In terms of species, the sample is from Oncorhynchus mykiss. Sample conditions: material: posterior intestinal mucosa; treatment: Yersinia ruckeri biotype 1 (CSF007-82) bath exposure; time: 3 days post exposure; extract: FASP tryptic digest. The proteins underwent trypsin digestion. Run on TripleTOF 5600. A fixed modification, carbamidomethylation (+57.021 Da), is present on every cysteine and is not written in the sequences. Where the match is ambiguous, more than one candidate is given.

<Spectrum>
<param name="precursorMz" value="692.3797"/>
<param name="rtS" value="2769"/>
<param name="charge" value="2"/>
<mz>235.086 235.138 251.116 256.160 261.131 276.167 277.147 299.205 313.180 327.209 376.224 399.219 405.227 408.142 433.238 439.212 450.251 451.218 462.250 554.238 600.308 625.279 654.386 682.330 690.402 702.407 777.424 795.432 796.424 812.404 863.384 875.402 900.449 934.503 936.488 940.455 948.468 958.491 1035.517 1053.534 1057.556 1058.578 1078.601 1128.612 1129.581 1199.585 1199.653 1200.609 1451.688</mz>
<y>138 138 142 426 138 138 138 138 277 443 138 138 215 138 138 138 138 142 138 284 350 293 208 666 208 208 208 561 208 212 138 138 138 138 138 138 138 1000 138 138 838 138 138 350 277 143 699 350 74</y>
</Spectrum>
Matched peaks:
439.212  y3
554.238  y4
682.330  y5
795.432  y6
958.491  y7
1057.556  y8
1128.612  y9
1199.653  y10
600.308  y10^2
256.160  b3
702.407  b7
777.424  y6-18
940.455  y7-18
Assignment: AIAAVYIKDYEK
Probability correct: 99%
Next best: -
Calculated monoisotopic mass: 1382.7446 Da | Explained intensity: 48% | Stretches of unproven order: A1-I2, Y10-K12